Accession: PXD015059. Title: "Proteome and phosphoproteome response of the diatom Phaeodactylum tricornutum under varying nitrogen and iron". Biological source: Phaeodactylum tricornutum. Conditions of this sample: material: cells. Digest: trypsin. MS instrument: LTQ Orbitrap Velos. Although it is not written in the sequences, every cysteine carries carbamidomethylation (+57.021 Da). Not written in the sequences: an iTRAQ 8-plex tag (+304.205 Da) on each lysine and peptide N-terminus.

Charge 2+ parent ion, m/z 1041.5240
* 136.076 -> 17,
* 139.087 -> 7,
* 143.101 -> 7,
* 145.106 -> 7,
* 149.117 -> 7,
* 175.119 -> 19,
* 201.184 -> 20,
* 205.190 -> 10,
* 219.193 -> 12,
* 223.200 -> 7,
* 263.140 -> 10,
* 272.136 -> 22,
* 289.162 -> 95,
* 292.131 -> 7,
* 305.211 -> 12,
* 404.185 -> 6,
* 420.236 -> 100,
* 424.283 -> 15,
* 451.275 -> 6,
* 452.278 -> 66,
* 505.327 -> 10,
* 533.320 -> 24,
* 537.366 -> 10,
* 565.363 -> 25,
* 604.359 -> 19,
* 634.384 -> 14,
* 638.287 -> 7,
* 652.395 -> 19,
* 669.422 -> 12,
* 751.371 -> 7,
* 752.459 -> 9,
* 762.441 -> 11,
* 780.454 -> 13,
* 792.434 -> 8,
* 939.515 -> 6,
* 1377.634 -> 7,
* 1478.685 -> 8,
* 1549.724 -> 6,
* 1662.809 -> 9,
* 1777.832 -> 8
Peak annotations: y1 +R 175.119, y2 +N 289.162, y3 +D 404.185, y5 +YA 638.287, y6 +L 751.371, y11 1377.634, y12 +T 1478.685, y13 +A 1549.724, y14 +L 1662.809, b1 +D 420.236, b2 +L 533.320, b3 +A 604.359, b5 +TS 792.434, b6 +F 939.515, y2-NH3 272.136, a2 505.327, immonium Y 136.076, tag ion 305.211
Candidates:
1) DLATSFYQTLYADNR - very high
Precursor mass error: -1.8 ppm; Bonds covered: 11 of 14; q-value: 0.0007; Protein match: Cytosol aminopeptidase domain-containing protein (PTTT1_LOCUS52134, A0A8J9XCY1); Location: 68-82; Neutral mass: 2081.033 Da; Order taken from the database: Y7-T9, Y11-A12